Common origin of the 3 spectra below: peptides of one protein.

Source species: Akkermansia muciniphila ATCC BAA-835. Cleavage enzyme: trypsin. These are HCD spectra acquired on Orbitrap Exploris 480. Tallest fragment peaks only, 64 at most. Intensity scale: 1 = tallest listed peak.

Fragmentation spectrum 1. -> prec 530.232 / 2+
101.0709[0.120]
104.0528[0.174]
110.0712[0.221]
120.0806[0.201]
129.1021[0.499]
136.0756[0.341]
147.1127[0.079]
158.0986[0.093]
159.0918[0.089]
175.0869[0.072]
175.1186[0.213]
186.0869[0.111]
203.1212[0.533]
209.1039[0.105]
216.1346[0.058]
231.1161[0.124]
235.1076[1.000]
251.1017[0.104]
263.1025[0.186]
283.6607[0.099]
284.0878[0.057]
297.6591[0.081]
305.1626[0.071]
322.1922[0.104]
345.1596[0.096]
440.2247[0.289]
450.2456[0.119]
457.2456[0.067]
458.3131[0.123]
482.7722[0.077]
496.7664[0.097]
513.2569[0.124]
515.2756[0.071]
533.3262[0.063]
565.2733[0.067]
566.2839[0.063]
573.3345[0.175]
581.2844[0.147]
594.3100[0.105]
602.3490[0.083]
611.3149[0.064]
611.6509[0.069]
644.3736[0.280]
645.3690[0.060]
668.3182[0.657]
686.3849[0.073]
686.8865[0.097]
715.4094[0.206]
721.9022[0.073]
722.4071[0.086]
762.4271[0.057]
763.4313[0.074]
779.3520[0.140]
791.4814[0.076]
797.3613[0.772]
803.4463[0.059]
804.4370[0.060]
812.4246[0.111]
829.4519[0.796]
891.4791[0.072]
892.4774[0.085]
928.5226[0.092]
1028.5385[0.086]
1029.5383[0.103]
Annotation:
101.07: Q immonium
104.05: M immonium
120.08: F immonium
175.12: y(1)
235.11: a(2)
263.10: b(2)
305.16: y(2)-17
450.25: y(3)
581.28: y(4)
668.32: y(5)
779.35: y(6)-18
797.36: y(6)
Interpretation: DFESMQFR
Estimated confidence: 99%

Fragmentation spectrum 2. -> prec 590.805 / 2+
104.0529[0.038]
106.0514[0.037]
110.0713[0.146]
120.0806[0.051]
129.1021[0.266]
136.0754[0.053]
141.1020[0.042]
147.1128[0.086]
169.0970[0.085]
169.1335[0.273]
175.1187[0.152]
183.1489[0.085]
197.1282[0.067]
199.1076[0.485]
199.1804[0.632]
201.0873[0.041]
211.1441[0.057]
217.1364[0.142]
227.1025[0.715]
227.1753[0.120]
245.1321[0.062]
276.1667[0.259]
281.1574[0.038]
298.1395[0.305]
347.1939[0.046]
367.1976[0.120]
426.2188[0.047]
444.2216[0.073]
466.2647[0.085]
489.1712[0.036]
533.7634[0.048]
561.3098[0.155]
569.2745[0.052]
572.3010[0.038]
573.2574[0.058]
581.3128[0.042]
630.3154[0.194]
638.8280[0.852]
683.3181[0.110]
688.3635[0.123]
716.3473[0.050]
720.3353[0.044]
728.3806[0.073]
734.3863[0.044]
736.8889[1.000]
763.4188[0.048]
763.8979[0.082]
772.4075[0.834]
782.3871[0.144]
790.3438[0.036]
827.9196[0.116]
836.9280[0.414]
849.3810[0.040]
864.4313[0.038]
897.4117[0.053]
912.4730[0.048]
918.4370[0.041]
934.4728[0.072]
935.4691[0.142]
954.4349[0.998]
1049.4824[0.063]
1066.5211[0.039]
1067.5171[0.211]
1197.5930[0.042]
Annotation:
129.10: y(1)-18
136.08: Y immonium
147.11: y(1)
199.18: a(2)
227.18: b(2)
367.20: y(3)
466.26: y(4)
569.27: y(5)
683.32: y(6)
782.39: y(7)
897.41: y(8)
954.43: y(9)
1067.52: y(10)
Interpretation: IIGDVNCVGYK
Estimated confidence: 99%

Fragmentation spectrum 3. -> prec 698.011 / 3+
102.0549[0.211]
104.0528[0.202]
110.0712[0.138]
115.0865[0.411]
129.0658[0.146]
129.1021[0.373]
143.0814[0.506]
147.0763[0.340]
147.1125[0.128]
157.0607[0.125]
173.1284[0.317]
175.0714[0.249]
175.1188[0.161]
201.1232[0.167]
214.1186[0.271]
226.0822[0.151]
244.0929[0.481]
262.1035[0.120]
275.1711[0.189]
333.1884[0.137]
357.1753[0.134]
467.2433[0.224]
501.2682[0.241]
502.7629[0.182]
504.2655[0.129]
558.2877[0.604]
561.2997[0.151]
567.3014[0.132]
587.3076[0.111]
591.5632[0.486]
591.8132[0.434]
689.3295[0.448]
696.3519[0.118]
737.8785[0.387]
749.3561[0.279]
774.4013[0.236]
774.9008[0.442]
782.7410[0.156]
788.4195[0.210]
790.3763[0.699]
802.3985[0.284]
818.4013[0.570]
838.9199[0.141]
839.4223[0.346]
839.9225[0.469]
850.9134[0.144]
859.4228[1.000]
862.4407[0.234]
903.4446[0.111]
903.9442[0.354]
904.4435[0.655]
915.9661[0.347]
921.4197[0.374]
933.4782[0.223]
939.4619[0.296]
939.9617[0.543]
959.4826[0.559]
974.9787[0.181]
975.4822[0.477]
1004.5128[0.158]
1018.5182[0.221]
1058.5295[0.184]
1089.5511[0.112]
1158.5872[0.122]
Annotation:
102.05: E immonium
104.05: M immonium
129.10: y(1)-18
147.08: a(2)
147.11: y(1)
157.06: b(2)-18
175.07: b(2)
201.12: y(2)-17
244.09: b(3)-18
262.10: b(3)
275.17: y(3)
357.18: b(4)-18
501.27: y(5)
558.29: y(6)
689.33: y(7)
737.88: y(14)^2+
790.38: y(8)
802.40: y(15)^2+
850.91: y(16)-17^2+
859.42: y(16)^2+
915.97: y(17)^2+
921.42: y(9)
959.48: y(18)^2+
1058.53: b(10)
Interpretation: SSSLNEARVNLMTMGPEGAK
Estimated confidence: 99%

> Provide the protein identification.
Prepilin-type N-terminal cleavage/methylation domain-containing protein (Amuc_1525, B2ULF9).

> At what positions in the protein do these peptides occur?
DFESMQFR (65-72), SSSLNEARVNLMTMGPEGAK (104-123), IIGDVNCVGYK (153-163).

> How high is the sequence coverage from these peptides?
Residues covered: 39; residues in the protein: 356; coverage: 11%.